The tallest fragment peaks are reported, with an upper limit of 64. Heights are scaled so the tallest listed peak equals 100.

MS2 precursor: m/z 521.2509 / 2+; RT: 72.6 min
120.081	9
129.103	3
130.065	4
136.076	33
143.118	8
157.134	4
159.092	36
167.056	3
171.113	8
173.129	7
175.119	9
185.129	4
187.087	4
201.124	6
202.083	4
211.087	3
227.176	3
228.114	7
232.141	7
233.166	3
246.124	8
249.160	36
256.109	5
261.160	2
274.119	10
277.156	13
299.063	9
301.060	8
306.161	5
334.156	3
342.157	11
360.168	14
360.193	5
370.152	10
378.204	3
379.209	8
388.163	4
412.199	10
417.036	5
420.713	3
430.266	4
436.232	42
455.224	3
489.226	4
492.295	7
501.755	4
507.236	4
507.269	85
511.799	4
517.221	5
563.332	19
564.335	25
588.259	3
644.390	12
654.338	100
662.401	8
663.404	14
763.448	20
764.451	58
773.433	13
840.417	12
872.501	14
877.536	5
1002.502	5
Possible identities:
#1 GGSWFAGFGR: 0.99
Chemical formula: C49H64N14O12 | Monoisotopic mass: 1040.4828 Da | Error: +4.3 ppm | Matched intensity: 49% | From protein: NADH dehydrogenase [ubiquinone] flavoprotein 1, mitochondrial (Ndufv1, A0A8C2MFK9)
Annotation:
120.081	9 Imm-F
129.103	3 ?
130.065	4 ?
136.076	33 ?
143.118	8 ?
157.134	4 ?
159.092	36 Imm-W
167.056	3 ?
171.113	8 ?
173.129	7 ?
175.119	9 y1
185.129	4 ?
187.087	4 ?
201.124	6 ?
202.083	4 b3
211.087	3 ?
227.176	3 ?
228.114	7 ?
232.141	7 y2
233.166	3 ?
246.124	8 int SW-CO
249.160	36 ?
256.109	5 int SW-H2O
261.160	2 ?
274.119	10 int SW
277.156	13 ?
299.063	9 ?
301.060	8 ?
306.161	5 int WF-CO
334.156	3 int WF
342.157	11 ?
360.168	14 a4
360.193	5 ?
370.152	10 b4-H2O
378.204	3 ?
379.209	8 y3
388.163	4 b4
412.199	10 y7-NH3++
417.036	5 ?
420.713	3 y7++
430.266	4 ?
436.232	42 y4
455.224	3 y8-H2O++
489.226	4 ?
492.295	7 ?
501.755	4 ?
507.236	4 ?
507.269	85 y5
511.799	4 ?
517.221	5 b5-H2O
563.332	19 ?
564.335	25 ?
588.259	3 b6-H2O
644.390	12 ?
654.338	100 y6
662.401	8 ?
663.404	14 ?
763.448	20 ?
764.451	58 ?
773.433	13 ?
840.417	12 y7
872.501	14 ?
877.536	5 ?
1002.502	5 ?
Probably co-isolated: YLTVAAVFR (2+, m/z 520.30): b2 277.16, b3 378.20, y4 492.30, y5 563.33, y6 662.40, y7 763.45

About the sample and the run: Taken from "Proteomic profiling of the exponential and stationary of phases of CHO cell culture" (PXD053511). Sampled organism(s): Cricetulus griseus. Conditions of this sample: strain: CHO-K1GS (non-antibody producing); material: cell pellet; medium: CD FortiCHO with 4 mM L-glutamine; treatment: cycloheximide before harvest; dose: 100 µg/ml for 5 min; time: 96 h (exponential phase). Digestion enzyme: trypsin. Peptides were fragmented with HCD and the spectra were recorded on Orbitrap Eclipse.